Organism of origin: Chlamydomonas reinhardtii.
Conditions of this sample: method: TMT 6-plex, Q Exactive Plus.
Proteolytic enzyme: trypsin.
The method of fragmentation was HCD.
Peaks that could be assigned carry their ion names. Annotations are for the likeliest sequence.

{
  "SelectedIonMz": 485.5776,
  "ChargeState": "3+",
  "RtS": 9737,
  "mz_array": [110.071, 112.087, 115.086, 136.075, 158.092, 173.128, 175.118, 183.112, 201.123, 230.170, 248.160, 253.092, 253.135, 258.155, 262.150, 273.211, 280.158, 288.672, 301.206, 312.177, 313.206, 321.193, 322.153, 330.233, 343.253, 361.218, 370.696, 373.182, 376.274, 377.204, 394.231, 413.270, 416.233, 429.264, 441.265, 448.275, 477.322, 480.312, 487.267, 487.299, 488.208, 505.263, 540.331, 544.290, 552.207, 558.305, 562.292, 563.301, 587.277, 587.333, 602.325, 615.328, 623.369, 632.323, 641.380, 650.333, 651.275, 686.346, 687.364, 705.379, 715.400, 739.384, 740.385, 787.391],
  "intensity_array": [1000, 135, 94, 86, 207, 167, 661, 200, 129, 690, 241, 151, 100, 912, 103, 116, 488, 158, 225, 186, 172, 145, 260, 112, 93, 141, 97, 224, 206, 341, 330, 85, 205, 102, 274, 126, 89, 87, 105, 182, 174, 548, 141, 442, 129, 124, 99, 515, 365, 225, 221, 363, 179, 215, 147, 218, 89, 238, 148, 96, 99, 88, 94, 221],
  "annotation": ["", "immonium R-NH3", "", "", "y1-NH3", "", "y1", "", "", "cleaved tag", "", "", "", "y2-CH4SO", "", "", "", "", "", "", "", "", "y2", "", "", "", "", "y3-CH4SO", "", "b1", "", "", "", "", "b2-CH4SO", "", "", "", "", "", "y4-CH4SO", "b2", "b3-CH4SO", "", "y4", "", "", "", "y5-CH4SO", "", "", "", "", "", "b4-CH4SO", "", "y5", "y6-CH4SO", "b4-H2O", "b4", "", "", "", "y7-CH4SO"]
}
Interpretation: (+229.16)-M(+15.99)QVTVVDDM(+15.99)R (prob. 99%)
Formula: C56[13C]4H104N15[15N]O21S2
Precursor error: +0.1 ppm
Intensity explained: 41%
Bonds covered: 7 of 9
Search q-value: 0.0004
From protein: Intraflagellar transport protein 80 (CHLRE_03g204150v5, A5Z0S9)
Taxon: Chlamydomonas reinhardtii
Measured neutral mass: 1453.711 Da
Residues whose order the peaks leave open: V3-T4
Likely also present: (+229.16)-ADAGAVHDLQAR/3 at m/z 484.93, with 416.233 (b2), 487.267 (b3), 487.299 (y4), 544.290 (b4), 602.325 (y5), 615.328 (b5), 739.384 (y6)